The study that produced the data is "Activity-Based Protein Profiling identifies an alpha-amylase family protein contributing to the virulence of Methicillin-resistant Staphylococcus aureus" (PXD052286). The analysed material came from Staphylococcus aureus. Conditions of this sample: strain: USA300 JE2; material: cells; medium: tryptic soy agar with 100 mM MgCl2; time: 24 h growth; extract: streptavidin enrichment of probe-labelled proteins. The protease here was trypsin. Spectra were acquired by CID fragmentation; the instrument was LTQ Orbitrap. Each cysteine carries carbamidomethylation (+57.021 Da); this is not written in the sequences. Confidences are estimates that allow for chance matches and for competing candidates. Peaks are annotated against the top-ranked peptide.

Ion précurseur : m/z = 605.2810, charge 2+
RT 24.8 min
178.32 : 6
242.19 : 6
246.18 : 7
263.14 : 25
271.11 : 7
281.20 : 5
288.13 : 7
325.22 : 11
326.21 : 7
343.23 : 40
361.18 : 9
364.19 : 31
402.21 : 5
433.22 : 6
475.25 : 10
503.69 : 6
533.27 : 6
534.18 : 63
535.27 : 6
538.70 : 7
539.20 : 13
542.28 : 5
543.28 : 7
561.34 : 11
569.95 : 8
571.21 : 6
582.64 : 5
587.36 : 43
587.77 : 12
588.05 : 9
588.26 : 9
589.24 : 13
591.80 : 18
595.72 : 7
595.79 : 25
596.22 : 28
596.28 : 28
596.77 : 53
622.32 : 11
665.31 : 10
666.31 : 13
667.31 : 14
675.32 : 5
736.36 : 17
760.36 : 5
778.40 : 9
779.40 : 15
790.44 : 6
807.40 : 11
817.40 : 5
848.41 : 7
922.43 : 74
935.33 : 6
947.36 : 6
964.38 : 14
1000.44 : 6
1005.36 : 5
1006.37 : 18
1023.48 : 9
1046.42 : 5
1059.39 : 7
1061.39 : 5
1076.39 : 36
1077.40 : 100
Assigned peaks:
ion	m/z
y2	246.18
y4	475.25
y5	622.32
y6	736.36
y7	807.40
y8	922.43
y9	1023.48
b2	288.13
b8	964.38
b5-17	571.21
b8-17	947.36
b9-17	1046.42
parent-18^2	596.28
parent-17^2	596.77
Possible sequences:
  WTDANFNDVK	99%
Molecular formula: C54H76N14O18
Stretches of unproven order: N7-D8, V9-K10